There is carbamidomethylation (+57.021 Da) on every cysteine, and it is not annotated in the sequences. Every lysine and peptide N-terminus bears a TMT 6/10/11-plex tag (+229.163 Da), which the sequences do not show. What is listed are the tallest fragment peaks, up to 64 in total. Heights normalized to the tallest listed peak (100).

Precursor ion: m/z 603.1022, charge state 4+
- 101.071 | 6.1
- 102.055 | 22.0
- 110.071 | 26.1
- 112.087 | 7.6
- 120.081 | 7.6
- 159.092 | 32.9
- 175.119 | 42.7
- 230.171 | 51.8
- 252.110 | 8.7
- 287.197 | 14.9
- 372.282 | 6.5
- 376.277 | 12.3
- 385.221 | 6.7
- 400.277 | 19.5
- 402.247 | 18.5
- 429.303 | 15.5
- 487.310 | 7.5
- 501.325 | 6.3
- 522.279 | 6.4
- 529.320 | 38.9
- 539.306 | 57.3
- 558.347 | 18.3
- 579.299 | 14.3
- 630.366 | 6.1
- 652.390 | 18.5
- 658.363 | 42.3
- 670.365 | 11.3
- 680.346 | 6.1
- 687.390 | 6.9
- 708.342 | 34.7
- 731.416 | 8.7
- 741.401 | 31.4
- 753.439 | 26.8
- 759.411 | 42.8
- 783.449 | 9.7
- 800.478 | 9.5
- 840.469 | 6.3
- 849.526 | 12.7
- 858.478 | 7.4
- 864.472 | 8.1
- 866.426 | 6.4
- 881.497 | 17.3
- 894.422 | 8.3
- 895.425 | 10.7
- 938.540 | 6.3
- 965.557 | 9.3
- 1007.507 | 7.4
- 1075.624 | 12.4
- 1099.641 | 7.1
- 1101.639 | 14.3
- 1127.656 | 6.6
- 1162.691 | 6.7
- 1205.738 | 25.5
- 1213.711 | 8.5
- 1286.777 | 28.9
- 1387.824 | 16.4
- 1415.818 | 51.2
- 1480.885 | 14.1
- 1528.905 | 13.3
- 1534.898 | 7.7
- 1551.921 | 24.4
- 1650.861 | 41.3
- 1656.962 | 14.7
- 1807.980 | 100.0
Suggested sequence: GLEETVAKELQTLHNLR, probability 0.99
Molecular formula: C100[13C]8H183N27[15N]2O32
Mass error: +0.2 ppm
Matched intensity: 63%
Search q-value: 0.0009
Order taken from the database: G1-L2, N15-L16
Peak labels:
- 101.071 | 6.1 immonium Q
- 102.055 | 22.0 immonium E
- 110.071 | 26.1 immonium H
- 112.087 | 7.6 immonium R-NH3
- 120.081 | 7.6 unknown
- 159.092 | 32.9 unknown
- 175.119 | 42.7 y1
- 230.171 | 51.8 intact tag
- 252.110 | 8.7 int(HN)
- 287.197 | 14.9 unknown
- 372.282 | 6.5 a2
- 376.277 | 12.3 unknown
- 385.221 | 6.7 y3-NH3
- 400.277 | 19.5 b2
- 402.247 | 18.5 y3
- 429.303 | 15.5 int(AK)
- 487.310 | 7.5 int(KE)
- 501.325 | 6.3 a3
- 522.279 | 6.4 y4-NH3
- 529.320 | 38.9 b3
- 539.306 | 57.3 y4
- 558.347 | 18.3 int(AKE)
- 579.299 | 14.3 unknown
- 630.366 | 6.1 a4
- 652.390 | 18.5 y5
- 658.363 | 42.3 b4
- 670.365 | 11.3 unknown
- 680.346 | 6.1 unknown
- 687.390 | 6.9 unknown
- 708.342 | 34.7 unknown
- 731.416 | 8.7 a5
- 741.401 | 31.4 b5-H2O
- 753.439 | 26.8 y6
- 759.411 | 42.8 b5
- 783.449 | 9.7 unknown
- 800.478 | 9.5 unknown
- 840.469 | 6.3 b6-H2O
- 849.526 | 12.7 unknown
- 858.478 | 7.4 b6
- 864.472 | 8.1 y7-NH3
- 866.426 | 6.4 unknown
- 881.497 | 17.3 y7
- 894.422 | 8.3 unknown
- 895.425 | 10.7 unknown
- 938.540 | 6.3 unknown
- 965.557 | 9.3 unknown
- 1007.507 | 7.4 unknown
- 1075.624 | 12.4 unknown
- 1099.641 | 7.1 unknown
- 1101.639 | 14.3 unknown
- 1127.656 | 6.6 unknown
- 1162.691 | 6.7 unknown
- 1205.738 | 25.5 unknown
- 1213.711 | 8.5 unknown
- 1286.777 | 28.9 b8
- 1387.824 | 16.4 a9
- 1415.818 | 51.2 b9
- 1480.885 | 14.1 y10
- 1528.905 | 13.3 b10
- 1534.898 | 7.7 y11-NH3
- 1551.921 | 24.4 y11
- 1650.861 | 41.3 unknown
- 1656.962 | 14.7 b11
- 1807.980 | 100.0 unknown

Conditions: This sample is of Homo sapiens origin. Experimental condition: strain: iPSC line with NKX2-1 GFP and SFTPC tdTomato reporters; material: iPSC-derived alveolar epithelial type 2 cells; genotype: doxycycline-inducible KRAS G12D in AAVS1; extract: whole proteome; tmt mix: doxycycline vs vehicle. Proteolysis was carried out with trypsin. MS used: Q Exactive HF-X. The software merged each recognised isotope cluster into one peak at charge 1.